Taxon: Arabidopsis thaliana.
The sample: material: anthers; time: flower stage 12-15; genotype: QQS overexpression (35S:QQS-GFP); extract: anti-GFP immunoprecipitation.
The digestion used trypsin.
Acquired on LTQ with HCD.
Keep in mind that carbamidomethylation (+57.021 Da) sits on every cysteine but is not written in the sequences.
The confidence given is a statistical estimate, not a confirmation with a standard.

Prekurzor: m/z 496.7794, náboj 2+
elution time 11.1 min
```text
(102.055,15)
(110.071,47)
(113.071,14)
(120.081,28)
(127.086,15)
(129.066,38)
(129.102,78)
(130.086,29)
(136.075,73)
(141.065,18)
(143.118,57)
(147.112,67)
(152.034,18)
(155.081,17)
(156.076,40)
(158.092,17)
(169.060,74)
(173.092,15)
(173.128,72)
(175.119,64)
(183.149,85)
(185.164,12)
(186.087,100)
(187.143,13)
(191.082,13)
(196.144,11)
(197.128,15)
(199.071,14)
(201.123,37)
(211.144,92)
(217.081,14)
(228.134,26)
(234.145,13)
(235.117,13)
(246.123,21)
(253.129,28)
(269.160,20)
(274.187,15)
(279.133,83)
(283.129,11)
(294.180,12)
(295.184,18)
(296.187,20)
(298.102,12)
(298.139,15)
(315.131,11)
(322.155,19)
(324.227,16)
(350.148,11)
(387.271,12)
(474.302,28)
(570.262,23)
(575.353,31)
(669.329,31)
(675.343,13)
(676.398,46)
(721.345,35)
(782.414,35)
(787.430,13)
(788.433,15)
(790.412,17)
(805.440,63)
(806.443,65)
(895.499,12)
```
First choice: PLIVGDNHK [0.99]
Modified residues: none; Formula: C44H73N13O13; Calculated monoisotopic mass: 991.5451 Da; Error: -0.8 ppm; Share of listed intensity explained: 26%; Backbone bonds with an ion: 5 of 8; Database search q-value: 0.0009; Neutral mass: 991.544 Da
Labelled peaks: 110.071 is immonium H | 129.102 is y1-18 | 130.086 is y1-17 | 147.112 is y1 | 183.149 is a2 | 211.144 is b2 | 324.227 is b3 | 570.262 is y5 | 669.329 is y6 | 782.414 is y7 | 895.499 is y8